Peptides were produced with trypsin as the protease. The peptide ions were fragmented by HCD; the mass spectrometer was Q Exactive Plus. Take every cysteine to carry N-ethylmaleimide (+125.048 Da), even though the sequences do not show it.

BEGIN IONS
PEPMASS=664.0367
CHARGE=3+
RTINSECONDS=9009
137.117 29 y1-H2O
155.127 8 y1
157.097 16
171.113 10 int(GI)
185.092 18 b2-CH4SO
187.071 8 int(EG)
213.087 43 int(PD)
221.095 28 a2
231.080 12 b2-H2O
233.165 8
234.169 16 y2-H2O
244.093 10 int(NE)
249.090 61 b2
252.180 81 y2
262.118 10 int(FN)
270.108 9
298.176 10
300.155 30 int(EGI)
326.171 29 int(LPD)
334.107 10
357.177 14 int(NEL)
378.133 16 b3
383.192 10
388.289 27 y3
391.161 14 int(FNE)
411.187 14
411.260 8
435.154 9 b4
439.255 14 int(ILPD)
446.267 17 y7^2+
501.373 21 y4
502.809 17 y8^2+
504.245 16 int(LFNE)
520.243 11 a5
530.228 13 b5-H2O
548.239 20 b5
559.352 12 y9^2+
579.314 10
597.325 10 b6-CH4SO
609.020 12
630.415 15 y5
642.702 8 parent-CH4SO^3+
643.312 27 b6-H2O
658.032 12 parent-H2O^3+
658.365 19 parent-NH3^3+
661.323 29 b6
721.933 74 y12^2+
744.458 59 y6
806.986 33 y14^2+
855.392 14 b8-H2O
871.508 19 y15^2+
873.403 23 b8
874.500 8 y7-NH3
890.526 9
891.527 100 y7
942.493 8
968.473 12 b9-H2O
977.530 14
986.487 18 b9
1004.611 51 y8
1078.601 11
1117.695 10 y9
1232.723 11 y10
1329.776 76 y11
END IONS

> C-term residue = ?
Lysine (K).

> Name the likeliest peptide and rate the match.
#1 M[Oxidation]TEGILPDILFNELK[Label:13C(6)15N(2)]PK[Label:13C(6)15N(2)]: 99%

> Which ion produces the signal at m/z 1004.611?
m/z 1004.611 is y8: the last 8 residues (LFNELKPK), charge 1+.

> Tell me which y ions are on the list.
y1, y2, y3, y4, y5, y6, y7, y8, y9, y10, y11, y12, y14 and y15.